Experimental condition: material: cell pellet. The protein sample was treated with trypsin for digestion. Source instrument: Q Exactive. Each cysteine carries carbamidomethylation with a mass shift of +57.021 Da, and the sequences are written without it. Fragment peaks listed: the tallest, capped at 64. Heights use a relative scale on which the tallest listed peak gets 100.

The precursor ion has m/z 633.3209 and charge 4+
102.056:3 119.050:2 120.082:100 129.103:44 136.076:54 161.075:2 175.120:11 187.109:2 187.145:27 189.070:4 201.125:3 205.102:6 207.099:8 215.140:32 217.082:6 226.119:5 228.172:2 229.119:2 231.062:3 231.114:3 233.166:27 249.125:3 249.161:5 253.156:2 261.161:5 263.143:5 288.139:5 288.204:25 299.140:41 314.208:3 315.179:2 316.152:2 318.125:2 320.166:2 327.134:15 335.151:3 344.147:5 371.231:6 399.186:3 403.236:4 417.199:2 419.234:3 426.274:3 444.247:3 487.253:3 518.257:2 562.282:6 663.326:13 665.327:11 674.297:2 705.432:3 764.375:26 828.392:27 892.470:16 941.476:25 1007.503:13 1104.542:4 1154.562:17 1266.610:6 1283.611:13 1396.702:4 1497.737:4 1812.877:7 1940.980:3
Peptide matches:
* FLDDVKSEVTIEFDKTTNLCR (firm)
PTMs: only the fixed ones
Elemental formula: C110H176N28O38S
Precursor mass error: +4.9 ppm
Share of listed intensity explained: 41%
Cleavages seen: 14 of 20
Source protein: Lipoprotein (TPHV1_20210, A0A0B7GT70)
Stretches of unproven order: F1-L2, D3-V5, S7-V9, N18-L19
Explained peaks: imm. E at 102.056 | imm. F at 120.082 | y1 at 175.120 | a2 at 233.166 | b2 at 261.161 | int(VTI) at 314.208 | int(SEV) at 316.152 | y2-NH3 at 318.125 | y2 at 335.151 | int(LDD) at 344.147 | int(SEVT) at 417.199 | int(VKSE) at 444.247 | y4 at 562.282 | y5 at 663.326 | y6 at 764.375 | y7 at 892.470 | y8 at 1007.503 | y9 at 1154.562 | y10 at 1283.611 | y11 at 1396.702 | y12 at 1497.737 | y15 at 1812.877 | y16 at 1940.980
Apparently also in the isolation window: YYIYFDDLR (2+, m/z 634.31): y2 at 288.204 | b2 at 327.134 | y4 at 518.257 | y5 at 665.327 | y6 at 828.392 | y7 at 941.476 | y8 at 1104.542